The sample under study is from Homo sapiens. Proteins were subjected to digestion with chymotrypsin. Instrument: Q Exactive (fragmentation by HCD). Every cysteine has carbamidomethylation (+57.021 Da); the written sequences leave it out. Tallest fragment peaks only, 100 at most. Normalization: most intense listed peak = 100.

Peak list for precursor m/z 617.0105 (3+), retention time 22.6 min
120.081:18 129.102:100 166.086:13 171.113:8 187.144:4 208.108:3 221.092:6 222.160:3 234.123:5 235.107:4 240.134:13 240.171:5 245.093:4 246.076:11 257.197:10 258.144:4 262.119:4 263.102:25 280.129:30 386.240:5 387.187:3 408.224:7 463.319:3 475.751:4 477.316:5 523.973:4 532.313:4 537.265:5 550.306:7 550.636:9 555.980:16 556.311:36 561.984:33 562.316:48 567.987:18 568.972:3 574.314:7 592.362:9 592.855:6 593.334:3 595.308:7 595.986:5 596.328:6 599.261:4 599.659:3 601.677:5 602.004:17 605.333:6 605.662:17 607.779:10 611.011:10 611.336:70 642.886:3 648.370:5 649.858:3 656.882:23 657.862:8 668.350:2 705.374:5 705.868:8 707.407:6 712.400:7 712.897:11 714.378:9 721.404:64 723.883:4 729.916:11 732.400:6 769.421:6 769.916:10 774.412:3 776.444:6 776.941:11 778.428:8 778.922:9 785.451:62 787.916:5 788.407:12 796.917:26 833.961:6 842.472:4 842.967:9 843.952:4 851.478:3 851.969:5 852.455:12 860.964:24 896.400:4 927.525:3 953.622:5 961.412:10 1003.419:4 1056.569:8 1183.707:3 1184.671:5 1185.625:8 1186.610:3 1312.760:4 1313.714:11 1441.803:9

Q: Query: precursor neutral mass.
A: 1848.010 Da, which is the difference m/z − 1.00728 multiplied by 3.

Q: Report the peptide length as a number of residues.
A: 15 amino acid residues.

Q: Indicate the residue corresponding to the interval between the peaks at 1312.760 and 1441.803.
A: The interval measures 129.043 and matches glutamate (E), residue mass 129.043.

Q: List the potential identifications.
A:
#1 KKEKARVITEEEKNF 99%

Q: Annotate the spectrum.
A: b2^2 129.10, p-NH3^3 611.34, b12^2 721.40, b13^2 785.45, y2 280.13, y13^2 796.92, y2-NH3 263.10, y14^2 860.96, b11^2 656.88, imm F 120.08, int. KE-H2O 240.13, y1 166.09, y14-NH3^2 852.46, y13-NH3^2 788.41, b12-NH3^2 712.90, b13-NH3^2 776.94, p-H2O^3 611.01, b2 257.20, b12 1441.80, b10^2 592.36, b14^2+i 842.97, y3 408.22, y14^3 574.31, b12-H2O^2 712.40, y12^2 732.40, b13-H2O^2 776.44, b14-NH3^2 833.96, b8^2 477.32, b11-NH3^2 648.37, b3 386.24, y13-H2O^2 787.92, b2-NH3 240.17, b8 953.62, y4 537.27, b14^2 842.47, int. KE 258.14, b11 1312.76, y2-H2O 262.12, y12-NH3^2 723.88, y7 896.40, int. EEK 387.19, b10 1183.71, y11^2 668.35